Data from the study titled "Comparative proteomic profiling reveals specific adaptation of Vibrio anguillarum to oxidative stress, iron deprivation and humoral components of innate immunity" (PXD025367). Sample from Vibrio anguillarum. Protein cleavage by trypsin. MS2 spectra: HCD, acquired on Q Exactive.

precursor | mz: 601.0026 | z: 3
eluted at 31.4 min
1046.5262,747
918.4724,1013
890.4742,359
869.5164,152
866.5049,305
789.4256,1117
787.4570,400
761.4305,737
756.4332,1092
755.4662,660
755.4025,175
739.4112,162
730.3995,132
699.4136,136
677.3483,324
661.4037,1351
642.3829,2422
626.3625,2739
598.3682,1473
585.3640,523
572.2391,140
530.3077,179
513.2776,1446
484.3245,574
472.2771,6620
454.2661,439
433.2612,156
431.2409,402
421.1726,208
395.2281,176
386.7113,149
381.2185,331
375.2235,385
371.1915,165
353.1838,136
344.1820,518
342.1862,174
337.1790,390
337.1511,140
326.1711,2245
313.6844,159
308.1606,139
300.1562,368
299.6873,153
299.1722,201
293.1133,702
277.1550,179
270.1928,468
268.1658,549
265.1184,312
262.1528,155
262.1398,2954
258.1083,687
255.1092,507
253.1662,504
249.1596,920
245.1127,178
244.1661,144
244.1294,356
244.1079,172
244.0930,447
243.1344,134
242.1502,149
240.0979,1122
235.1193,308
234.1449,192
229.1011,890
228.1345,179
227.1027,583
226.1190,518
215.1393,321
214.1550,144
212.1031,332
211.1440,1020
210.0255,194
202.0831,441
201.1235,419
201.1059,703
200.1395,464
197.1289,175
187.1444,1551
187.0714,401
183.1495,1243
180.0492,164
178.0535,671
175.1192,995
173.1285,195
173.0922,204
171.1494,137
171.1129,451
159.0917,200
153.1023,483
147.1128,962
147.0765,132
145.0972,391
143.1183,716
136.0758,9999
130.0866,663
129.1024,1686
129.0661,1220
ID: IRENLYEQLGLPLDK (firm, 99%)
Mods: none
Molecular formula: C81H133N21O25
Matched intensity: 71%
Backbone bonds with an ion: 12 of 14
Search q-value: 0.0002
Neutral mass: 1799.986 Da
Stretches of unproven order: I1-R2, E3-N4
Annotation: 147.1128 -> y1, 262.1398 -> y2, 375.2235 -> y3, 472.2771 -> y4, 585.3640 -> y5, 642.3829 -> y6, 755.4662 -> y7, 270.1928 -> b2, 513.2776 -> b4, 626.3625 -> b5, 313.6844 -> b5^2+, 789.4256 -> b6, 918.4724 -> b7, 1046.5262 -> b8, 129.1024 -> y1-18, 130.0866 -> y1-17, 244.1294 -> y2-18, 245.1127 -> y2-17, 454.2661 -> y4-18, 866.5049 -> y8-17, 433.2612 -> y8-18^2+, 253.1662 -> b2-17, 761.4305 -> b13-18^2+, 598.3682 -> a5, 890.4742 -> a7, 143.1183 -> LG-28 internal, 171.1129 -> LG internal, 183.1495 -> LP-28 internal, 200.1395 -> NL-28 internal, 211.1440 -> LP internal, 214.1550 -> QL-28 internal, 228.1345 -> NL internal, 240.0979 -> EQ-18 internal, 242.1502 -> QL internal, 244.0930 -> EN internal, 249.1596 -> LY-28 internal, 258.1083 -> EQ internal, 265.1184 -> YE-28 internal, 268.1658 -> GLP internal, 277.1550 -> LY internal, 293.1133 -> YE internal, 299.1722 -> QLG internal, 326.1711 -> PLD internal, 353.1838 -> EQL-18 internal, 371.1915 -> EQL internal, 421.1726 -> YEQ internal, 136.0758 -> Imm-Y